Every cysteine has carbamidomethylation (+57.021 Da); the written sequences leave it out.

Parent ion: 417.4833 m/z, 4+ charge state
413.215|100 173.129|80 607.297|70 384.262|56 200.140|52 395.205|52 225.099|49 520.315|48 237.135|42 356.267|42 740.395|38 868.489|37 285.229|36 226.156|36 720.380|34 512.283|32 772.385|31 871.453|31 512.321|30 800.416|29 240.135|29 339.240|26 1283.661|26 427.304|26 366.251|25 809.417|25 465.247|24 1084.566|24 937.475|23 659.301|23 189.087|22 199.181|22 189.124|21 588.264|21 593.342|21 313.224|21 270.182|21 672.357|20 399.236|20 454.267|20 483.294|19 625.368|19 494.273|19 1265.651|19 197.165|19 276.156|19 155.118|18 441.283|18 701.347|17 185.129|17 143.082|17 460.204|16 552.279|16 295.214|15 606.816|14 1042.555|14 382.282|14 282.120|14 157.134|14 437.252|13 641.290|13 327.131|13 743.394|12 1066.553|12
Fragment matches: y2 at 189.124, y3 at 276.156, y4 at 413.215, y5 at 512.283, y6 at 625.368, y7 at 740.395, y8 at 868.489, y10 at 1084.566, y12^2 at 606.816, y13 at 1283.661, b2 at 143.082, b4 at 384.262, b6 at 512.321, b11 at 1042.555, y4-H2O at 395.205, y5-H2O at 494.273, y10-H2O at 1066.553, y13-H2O at 1265.651, b4-H2O at 366.251, a4 at 356.267, int(HSG) at 282.120, int(AKI) at 313.224, int(IVHS) at 437.252, int(SEKD) at 460.204, int(DIVH) at 465.247
Candidate sequences:
#1 AAKIAGASEKDIVHSGL [99%]
Formula: C72H123N21O24 | Calculated mass: 1665.9050 Da | Explained intensity: 40% | Backbone bonds with an ion: 12 of 16 | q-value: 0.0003 | Source protein: Glutamate dehydrogenase (gdh-1, Q23621) | Species: Caenorhabditis elegans | Observed mass: 1665.904 Da

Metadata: Species of origin: Caenorhabditis elegans. The sample: strain: syp-4::ha(ie29); gfp::cosa-1(meIs8); genotype: HA-tagged SYP-4, GFP-tagged COSA-1; material: meiotic nuclei from germline; time: young adult (48 hours after L1); medium: peptone-enriched nematode growth medium with E. coli OP50; treatment: bait: anti-HA antibody (SYP-4::HA); extract: anti-HA immunoprecipitation, in-gel digestion. The protease here was chymotrypsin.